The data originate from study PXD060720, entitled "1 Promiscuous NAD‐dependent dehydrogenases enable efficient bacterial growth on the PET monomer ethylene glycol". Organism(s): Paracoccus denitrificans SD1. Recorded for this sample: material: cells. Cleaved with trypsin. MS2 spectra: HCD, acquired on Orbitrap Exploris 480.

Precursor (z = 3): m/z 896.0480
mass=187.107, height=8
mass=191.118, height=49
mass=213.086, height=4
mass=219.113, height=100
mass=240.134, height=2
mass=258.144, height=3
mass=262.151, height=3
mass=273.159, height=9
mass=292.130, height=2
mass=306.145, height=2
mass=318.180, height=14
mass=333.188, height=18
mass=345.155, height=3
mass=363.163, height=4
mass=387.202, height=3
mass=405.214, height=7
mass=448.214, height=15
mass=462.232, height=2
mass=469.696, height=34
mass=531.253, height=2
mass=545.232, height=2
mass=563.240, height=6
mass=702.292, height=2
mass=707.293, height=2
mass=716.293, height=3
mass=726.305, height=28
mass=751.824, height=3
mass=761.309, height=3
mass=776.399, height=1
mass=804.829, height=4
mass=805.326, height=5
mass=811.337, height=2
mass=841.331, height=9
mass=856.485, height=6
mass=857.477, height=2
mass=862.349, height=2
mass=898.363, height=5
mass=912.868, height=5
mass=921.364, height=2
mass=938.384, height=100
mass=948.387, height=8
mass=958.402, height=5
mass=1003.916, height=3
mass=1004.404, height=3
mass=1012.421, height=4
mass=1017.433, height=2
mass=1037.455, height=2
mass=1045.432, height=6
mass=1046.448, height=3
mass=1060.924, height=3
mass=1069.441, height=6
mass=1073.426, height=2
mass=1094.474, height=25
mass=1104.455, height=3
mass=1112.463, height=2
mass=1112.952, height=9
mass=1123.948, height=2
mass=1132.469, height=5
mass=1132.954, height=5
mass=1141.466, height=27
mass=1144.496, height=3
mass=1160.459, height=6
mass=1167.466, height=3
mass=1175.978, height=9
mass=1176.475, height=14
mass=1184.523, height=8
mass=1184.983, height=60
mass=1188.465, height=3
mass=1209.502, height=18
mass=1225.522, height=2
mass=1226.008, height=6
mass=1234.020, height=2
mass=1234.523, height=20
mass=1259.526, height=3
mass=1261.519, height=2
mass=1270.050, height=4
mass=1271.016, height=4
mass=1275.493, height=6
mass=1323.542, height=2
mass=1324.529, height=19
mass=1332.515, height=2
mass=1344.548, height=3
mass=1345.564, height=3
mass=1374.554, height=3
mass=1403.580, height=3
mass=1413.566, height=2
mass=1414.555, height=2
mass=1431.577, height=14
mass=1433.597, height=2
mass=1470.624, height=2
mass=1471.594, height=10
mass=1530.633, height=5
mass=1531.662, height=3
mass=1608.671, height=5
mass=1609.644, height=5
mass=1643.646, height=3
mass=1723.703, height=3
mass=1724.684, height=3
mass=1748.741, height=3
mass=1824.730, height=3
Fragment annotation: 187.107: int(VS) | 191.118: a2 | 213.086: int(PD) | 219.113: b2 | 240.134: int(AVS-H2O) | 258.144: int(AVS) | 262.151: y2 | 318.180: b3 | 333.188: y3 | 387.202: b4-H2O | 405.214: b4 | 448.214: y4 | 462.232: b5 | 469.696: y8++ | 531.253: b6-H2O | 545.232: y5-H2O | 563.240: y5 | 726.305: y6 | 804.829: y14++ | 805.326: y14++ iso1 | 841.331: y7 | 862.349: y15++ | 912.868: y16++ | 921.364: y8-NH3 | 938.384: y8 | 948.387: y17++ | 1012.421: y18++ | 1037.455: y9 | 1060.924: y19-NH3++ | 1069.441: y19++ | 1094.474: y10 | 1112.952: y20++ | 1132.469: y21-H2O++ | 1132.954: y21-NH3++ | 1141.466: y21++ | 1175.978: y22-H2O++ | 1176.475: y22-NH3++ | 1184.983: y22++ | 1209.502: y11 | 1225.522: y23-H2O++ | 1226.008: y23-NH3++ | 1234.523: y23++ | 1261.519: y24-NH3++ | 1324.529: y12 | 1471.594: y13 | 1608.671: y14 | 1748.741: b17 | 1824.730: y16
Proposed peptide: FAVSGSNQATDHFN[+0.9840]DGVPDYDDASR
ID confidence: almost certain, 99%
Other contenders: n/a
PTMs: deamidation on N14
Precursor error: +0.2 ppm
Intensity explained: 79%
Backbone bonds with an ion: 22 of 24
Source protein: TonB-dependent receptor (Pden_4382, A1BAA2)
Protein positions: 294-318
Taxon: Paracoccus denitrificans
Precursor neutral mass: 2685.122 Da
Order taken from the database: F1-A2, S24-R25